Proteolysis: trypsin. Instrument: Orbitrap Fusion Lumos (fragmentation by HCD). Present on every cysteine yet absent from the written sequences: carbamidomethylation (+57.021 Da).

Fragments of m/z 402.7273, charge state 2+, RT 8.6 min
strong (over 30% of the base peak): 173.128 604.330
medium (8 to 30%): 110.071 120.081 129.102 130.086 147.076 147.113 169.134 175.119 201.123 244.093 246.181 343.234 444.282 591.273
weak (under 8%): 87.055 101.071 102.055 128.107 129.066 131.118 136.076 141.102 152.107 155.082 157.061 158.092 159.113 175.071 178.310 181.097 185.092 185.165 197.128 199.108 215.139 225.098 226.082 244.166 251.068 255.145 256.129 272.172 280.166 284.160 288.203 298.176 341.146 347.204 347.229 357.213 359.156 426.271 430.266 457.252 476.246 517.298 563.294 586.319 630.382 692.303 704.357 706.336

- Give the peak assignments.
  y1-H2O 129.102
y1-NH3 130.086
internal SS-CO 147.076
y1 147.113
internal SS-H2O 157.061
internal PV-CO 169.134
a2 173.128
internal SS 175.071
internal SP 185.092
internal PV 197.128
b2 201.123
y2 246.181
internal SPV 284.160
y3 343.234
internal SSSP 359.156
y4 430.266
y5 517.298
y6-H2O 586.319
y6 604.330

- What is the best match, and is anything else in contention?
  {"SLSSSPVK": "secure, 99%"}

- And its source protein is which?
  Cdc42 effector protein 4 (CDC42EP4, Q9H3Q1), residues 138 to 145.

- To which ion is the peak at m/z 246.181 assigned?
  Ion: y2. m/z: 246.181. Corresponds to the last 2 residues (VK), charge 1+.